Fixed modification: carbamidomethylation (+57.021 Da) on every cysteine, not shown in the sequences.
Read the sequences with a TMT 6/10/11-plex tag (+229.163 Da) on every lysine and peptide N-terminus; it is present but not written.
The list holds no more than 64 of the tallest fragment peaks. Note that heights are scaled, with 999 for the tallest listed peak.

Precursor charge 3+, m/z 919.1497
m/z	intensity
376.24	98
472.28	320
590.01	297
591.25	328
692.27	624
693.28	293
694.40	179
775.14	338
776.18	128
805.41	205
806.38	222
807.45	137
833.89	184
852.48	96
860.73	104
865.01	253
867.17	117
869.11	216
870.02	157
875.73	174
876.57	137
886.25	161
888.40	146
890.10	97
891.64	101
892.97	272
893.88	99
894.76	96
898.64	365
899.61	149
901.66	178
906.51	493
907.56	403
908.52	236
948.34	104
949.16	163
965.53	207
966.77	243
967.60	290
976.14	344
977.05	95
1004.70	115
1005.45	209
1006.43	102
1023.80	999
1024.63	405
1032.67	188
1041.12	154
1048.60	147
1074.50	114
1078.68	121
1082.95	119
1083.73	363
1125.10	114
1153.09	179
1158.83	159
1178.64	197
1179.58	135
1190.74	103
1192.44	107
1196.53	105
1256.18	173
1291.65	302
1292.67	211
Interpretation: LEPPWINVLQEDSVTLTCQGAR (good, 90%)
Modified residues: only the fixed ones | Formula: C118[13C]4H196N31[15N]O38S | Matched intensity: 41% | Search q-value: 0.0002 | Organism: Homo sapiens | Order not shown by the fragments: L1-E2, P3-W5, N7-V8, L9-E11, D12-S13, C18-R22
Assigned peaks: 591.25 (y5); 692.27 (y6); 805.41 (y7); 906.51 (y8); 1005.45 (y9); 472.28 (b2); 852.48 (b5); 965.53 (b6); 1178.64 (b8); 775.14 (b11^2); 976.14 (b15^2); 1032.67 (b16^2); 888.40 (y8-H2O); 867.17 (b13-H2O^2); 1023.80 (b16-H2O^2); 1291.65 (b9 or b21^2); 693.28 (y6 M+1); 1006.43 (y9 M+1); 1179.58 (b8 M+1)

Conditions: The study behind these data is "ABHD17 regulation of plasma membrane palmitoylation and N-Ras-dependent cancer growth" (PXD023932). The material is from Homo sapiens. Sample conditions: strain: OCI-AML3; material: cells. The protein sample was treated with trypsin for digestion. The peptide ions were fragmented by CID. Fragment m/z values are accurate only to about 0.5.